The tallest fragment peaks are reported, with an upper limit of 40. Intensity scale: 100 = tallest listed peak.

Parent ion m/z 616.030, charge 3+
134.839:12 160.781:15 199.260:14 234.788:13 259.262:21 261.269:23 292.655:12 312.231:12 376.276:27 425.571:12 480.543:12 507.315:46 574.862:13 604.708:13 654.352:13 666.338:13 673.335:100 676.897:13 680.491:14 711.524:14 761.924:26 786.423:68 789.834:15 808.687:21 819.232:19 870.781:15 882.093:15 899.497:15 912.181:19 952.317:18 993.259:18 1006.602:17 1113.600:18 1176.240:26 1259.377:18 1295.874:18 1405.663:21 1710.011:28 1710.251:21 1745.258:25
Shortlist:
* (+229.16)-EGAADLIVDLIMK(+229.16), probability 99%
Modified residues: a TMT 6/10/11-plex tag on the N-terminus and a TMT 6/10/11-plex tag on K13 | Chemical formula: C77[13C]8H146N16[15N]2O24S | Cleavages seen: 6 of 12 | Source protein: Inositol 1,4,5-trisphosphate receptor (MGAL_10B034685, A0A8B6FUU9) | Position in protein: 1694-1706 | Measured neutral mass: 1845.068 Da
Peak annotations: 376.276 y1 | 507.315 y2 | 673.335 b5 | 786.423 b6 | 899.497 b7 | 1113.600 b9

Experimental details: Species: Mytilus galloprovincialis. The study tests how two cryoprotectants, dimethyl sulfoxide and ethylene glycol, affect Mediterranean mussel oocytes, either alone with flash freezing or followed by monitored slow freezing, against seawater controls. Oocytes from four females were split into five treatments. The 20 samples were TMT-labelled and pooled, so each run holds a mix of conditions. Conditions of this sample: material: oocytes; multiplexed conditions: seawater control, DMSO 1.5 M, ethylene glycol 1.5 M, each cryoprotectant with flash freezing or monitored slow freezing; fraction: 5. Proteins were digested with trypsin. The data come from LTQ Orbitrap Elite.